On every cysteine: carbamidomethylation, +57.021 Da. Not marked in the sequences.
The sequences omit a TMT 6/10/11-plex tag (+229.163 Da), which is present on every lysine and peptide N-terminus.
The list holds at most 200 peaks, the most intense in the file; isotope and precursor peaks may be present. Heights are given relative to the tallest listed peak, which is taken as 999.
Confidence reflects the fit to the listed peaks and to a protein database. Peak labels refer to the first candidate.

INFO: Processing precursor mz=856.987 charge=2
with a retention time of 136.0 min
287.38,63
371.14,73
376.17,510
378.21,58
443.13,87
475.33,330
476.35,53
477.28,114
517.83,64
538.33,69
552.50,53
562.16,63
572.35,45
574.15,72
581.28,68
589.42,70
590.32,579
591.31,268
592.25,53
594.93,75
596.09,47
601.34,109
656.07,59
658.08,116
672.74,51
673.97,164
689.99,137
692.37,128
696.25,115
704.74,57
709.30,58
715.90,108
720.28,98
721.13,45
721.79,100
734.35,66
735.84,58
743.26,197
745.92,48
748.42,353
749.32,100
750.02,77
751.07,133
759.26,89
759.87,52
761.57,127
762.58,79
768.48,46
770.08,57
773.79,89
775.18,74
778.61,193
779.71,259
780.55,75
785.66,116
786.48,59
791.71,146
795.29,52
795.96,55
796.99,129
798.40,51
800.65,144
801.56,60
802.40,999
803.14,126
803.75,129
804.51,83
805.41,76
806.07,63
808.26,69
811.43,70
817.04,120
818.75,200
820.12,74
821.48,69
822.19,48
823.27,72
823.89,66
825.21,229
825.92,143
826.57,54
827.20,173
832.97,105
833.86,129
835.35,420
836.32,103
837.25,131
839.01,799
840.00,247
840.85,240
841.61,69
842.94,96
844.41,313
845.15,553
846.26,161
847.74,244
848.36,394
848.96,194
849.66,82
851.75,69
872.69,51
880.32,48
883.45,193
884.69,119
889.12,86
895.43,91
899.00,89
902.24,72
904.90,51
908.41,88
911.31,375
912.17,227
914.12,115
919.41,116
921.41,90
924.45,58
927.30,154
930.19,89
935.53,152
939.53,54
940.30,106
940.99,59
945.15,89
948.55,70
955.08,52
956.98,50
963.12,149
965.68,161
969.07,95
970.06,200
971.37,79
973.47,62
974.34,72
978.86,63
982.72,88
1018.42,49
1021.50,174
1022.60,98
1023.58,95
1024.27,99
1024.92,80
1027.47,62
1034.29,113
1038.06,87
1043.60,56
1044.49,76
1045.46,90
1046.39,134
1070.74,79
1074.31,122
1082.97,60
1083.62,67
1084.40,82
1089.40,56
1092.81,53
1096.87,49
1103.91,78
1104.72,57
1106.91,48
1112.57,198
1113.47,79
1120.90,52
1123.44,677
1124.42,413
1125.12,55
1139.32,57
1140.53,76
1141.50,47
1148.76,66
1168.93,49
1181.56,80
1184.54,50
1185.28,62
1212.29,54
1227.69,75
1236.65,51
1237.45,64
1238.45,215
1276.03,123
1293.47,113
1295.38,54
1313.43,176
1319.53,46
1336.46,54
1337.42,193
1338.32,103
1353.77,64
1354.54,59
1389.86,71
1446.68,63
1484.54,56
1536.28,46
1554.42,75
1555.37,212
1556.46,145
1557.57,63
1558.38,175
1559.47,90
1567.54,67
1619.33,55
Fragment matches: 376.17 y1 +K, 477.28 y2 +T, 590.32 y3 +L, 802.40 y5 +PD, 1112.57 y7 +FY, 601.34 b4, 748.42 b5 +F, 911.31 b6 +Y, 1123.44 b8 +PD, 1236.65 b9 +L, 572.35 y3-18, 1319.53 b10-18, 883.45 a6, 848.36 parent-18^2+, 591.31 y3 M+1, 749.32 b5 M+1, 912.17 b6 M+1, 1113.47 y7 M+1, 1124.42 b8 M+1
Possible peptides: {"GLSNFYPDLTK": "near certain"}
Chemical formula: C74[13C]8H127N15[15N]2O22
Monoisotopic mass: 1711.9551 Da
Intensity explained: 23%
Bond coverage: 6 of 10

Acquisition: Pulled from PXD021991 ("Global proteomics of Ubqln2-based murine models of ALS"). The study's record names Homo sapiens and Mus musculus. The sample: material: hippocampus; tmt channels: Ubqln2 knockout and wild type littermates mixed; method: TMT10-plex SPS-MS3, Orbitrap Fusion; fraction: 3. The digest was prepared with trypsin. Fragmentation = CID. Fragment masses are of low resolution, good to about 0.5 m/z.